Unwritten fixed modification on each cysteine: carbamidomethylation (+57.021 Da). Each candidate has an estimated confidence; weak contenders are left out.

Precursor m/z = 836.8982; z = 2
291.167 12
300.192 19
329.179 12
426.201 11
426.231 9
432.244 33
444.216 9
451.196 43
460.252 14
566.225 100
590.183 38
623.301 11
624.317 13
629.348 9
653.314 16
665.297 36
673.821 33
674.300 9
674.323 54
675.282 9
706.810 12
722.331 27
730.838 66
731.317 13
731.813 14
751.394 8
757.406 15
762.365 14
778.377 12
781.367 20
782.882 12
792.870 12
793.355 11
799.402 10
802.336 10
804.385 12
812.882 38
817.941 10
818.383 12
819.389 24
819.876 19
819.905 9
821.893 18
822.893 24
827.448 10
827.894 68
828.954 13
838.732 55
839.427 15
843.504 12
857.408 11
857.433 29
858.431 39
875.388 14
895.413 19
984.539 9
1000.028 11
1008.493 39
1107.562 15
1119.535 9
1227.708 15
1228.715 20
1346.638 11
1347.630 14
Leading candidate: LVSLSEQNLVDCSGK and an aluminium ion in place of three protons (+23.958 Da), position not fixed by the fragments (confidence 90%)
Neutral mass: 1671.782 Da
Matched peaks:
291.167	y3
300.192	b3
451.196	y4
566.225	y5
653.314	b6
665.297	y6
778.377	y7
781.367	b7
827.894	precursor-H2O++
875.388	y8-NH3
895.413	b8
1008.493	b9
1107.562	b10

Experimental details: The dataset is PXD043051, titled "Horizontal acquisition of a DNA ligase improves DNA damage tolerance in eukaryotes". Sample origin: Adineta vaga. Experimental condition: material: whole animal soluble protein extract. enzyme=trypsin. Instrument of acquisition: timsTOF Pro.